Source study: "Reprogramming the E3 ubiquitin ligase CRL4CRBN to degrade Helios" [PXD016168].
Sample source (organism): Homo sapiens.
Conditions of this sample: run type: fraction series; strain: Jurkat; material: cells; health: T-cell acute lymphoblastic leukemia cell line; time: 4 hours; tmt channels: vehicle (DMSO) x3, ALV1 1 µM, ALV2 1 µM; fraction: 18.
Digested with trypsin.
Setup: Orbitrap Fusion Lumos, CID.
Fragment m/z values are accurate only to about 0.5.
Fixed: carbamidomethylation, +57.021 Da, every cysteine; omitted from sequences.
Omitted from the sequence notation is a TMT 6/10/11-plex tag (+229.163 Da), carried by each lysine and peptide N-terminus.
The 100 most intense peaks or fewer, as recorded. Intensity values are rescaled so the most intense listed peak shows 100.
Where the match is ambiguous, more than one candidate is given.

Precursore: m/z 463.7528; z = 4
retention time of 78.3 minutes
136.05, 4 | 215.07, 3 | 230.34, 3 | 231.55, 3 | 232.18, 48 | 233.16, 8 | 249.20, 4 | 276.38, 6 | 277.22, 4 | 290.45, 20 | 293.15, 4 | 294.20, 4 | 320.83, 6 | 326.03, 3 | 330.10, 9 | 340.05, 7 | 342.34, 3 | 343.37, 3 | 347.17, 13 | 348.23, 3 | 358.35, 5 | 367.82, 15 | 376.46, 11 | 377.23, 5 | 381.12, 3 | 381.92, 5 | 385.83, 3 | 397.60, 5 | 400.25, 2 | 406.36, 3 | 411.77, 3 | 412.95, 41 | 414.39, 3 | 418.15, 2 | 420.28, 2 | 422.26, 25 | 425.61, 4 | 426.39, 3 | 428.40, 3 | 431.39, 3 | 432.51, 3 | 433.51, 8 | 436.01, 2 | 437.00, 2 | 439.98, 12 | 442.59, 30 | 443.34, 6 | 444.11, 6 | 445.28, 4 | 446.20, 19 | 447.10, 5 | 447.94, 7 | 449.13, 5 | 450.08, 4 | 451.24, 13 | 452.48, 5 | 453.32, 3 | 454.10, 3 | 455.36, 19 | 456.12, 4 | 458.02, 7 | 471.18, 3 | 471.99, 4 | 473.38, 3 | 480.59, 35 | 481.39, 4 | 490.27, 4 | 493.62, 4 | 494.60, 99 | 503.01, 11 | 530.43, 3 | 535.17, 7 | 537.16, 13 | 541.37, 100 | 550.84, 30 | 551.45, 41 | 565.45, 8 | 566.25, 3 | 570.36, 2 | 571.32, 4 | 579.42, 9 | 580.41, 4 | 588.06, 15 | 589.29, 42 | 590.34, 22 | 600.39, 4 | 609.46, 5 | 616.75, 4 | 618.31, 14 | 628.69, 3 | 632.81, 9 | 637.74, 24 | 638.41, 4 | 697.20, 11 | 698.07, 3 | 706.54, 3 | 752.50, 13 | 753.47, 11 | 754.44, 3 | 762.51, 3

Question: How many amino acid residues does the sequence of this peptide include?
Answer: 14 residues in total.

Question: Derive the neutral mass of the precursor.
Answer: That works out to 1850.982 Da: (m/z − 1.00728) × 4.

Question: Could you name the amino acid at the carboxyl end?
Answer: Residue: arginine (R).

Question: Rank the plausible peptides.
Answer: LVHVDGHLYELDGR
Match confidence: near certain

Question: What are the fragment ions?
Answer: [(136.05, "imm. Y"), (232.18, "y2"), (290.45, "b3²⁺"), (330.10, "b7³⁺ or y3-NH3"), (343.37, "b1"), (347.17, "y3"), (367.82, "b8³⁺ or y6-H2O²⁺"), (414.39, "a2"), (422.26, "b9³⁺"), (494.60, "b7²⁺"), (541.37, "b12³⁺"), (550.84, "b8²⁺"), (551.45, "a3"), (579.42, "b3"), (580.41, "b3 isotope"), (588.06, "y10²⁺"), (589.29, "y5"), (590.34, "y5 isotope"), (632.81, "b9²⁺"), (637.74, "y11²⁺"), (752.50, "y6")]

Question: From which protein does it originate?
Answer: Ubiquitin carboxyl-terminal hydrolase isozyme L3 (UCHL3, P15374), residues 173 to 186.